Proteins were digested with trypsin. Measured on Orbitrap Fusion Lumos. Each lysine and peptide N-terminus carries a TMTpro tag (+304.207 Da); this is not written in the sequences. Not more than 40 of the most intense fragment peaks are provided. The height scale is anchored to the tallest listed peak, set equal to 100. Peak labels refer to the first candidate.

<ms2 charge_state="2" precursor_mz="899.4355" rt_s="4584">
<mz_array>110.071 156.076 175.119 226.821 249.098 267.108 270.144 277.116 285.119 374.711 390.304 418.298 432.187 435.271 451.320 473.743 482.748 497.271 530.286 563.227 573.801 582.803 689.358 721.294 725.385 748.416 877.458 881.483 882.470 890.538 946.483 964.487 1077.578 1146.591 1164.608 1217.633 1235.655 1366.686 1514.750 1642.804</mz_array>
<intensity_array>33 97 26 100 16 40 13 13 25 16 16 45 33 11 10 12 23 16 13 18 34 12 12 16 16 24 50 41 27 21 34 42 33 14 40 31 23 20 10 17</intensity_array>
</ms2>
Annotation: {"110.071": "Imm-H", "156.076": "y1", "267.108": "y2-H2O", "277.116": "FE internal", "285.119": "y2", "390.304": "a1", "418.298": "b1", "432.187": "y3", "563.227": "y4", "721.294": "y6", "748.416": "b4", "877.458": "b5", "946.483": "b6-H2O", "964.487": "b6", "1077.578": "b7", "1146.591": "b8-H2O", "1164.608": "b8", "1217.633": "b9-H2O", "1235.655": "b9", "1366.686": "b10", "1642.804": "b12"}
Proposed sequence: ISNEESISAMFEH
P(correct): 0.99
Formula: C71[13C]7H121N17[15N]2O27S
Precursor mass error: -0.6 ppm
Share of listed intensity explained: 61%
Bond coverage: 10 of 12
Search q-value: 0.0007
Precursor neutral mass: 1796.856 Da
Residues the ladder does not order: S2-E4